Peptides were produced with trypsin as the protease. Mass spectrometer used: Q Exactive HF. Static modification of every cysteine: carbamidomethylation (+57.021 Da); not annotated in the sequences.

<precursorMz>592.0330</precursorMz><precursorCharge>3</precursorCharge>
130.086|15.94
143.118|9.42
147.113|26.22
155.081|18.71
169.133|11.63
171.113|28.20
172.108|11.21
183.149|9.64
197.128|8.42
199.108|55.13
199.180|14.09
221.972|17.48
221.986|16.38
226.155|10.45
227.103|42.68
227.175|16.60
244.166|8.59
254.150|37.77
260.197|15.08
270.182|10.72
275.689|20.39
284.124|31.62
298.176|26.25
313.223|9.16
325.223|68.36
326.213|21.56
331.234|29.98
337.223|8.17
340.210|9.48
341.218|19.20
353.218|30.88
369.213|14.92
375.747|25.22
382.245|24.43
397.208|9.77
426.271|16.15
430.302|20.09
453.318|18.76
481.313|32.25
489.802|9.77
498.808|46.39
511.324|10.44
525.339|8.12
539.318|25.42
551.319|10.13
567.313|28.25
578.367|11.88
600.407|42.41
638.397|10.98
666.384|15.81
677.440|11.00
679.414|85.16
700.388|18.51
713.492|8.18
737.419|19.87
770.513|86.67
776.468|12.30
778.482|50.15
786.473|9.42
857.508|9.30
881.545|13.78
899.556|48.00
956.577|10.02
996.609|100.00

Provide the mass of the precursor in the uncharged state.
Mass (neutral) 1773.077 Da, computed as (m/z − 1.00728) × 3.

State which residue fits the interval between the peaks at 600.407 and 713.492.
The gap comes to 113.085. The residue that fits is leucine or isoleucine (L/I), residue mass 113.084.

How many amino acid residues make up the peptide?
Number of residues: 18.

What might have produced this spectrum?
1. TPVKPGVVPEGLGLVALK | confident

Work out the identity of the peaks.
y1-NH3 130.086; y1 147.113; internal-PG 155.081; internal-PV-CO 169.133; a2 171.113; internal-PV 197.128; b2 199.108; internal-KP 226.155; internal-PE 227.103; internal-PGV 254.150; y2 260.197; a3 270.182; internal-PEG 284.124; b3 298.176; y3-H2O 313.223; internal-PVK 325.223; y3 331.234; b7²⁺ 340.210; internal-GLGL 341.218; internal-PGVV 353.218; internal-VKPG 382.245; internal-PEGL 397.208; b4 426.271; y4 430.302; y10-H2O²⁺ 489.802; y10²⁺ 498.808; internal-PEGLGL 567.313; internal-PVKPGV 578.367; y6 600.407; b7 679.414; y7 713.492; y8 770.513; b8 778.482; y9-H2O 881.545; y9 899.556; y10 996.609

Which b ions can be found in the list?
b2, b3, b4, b7 and b8.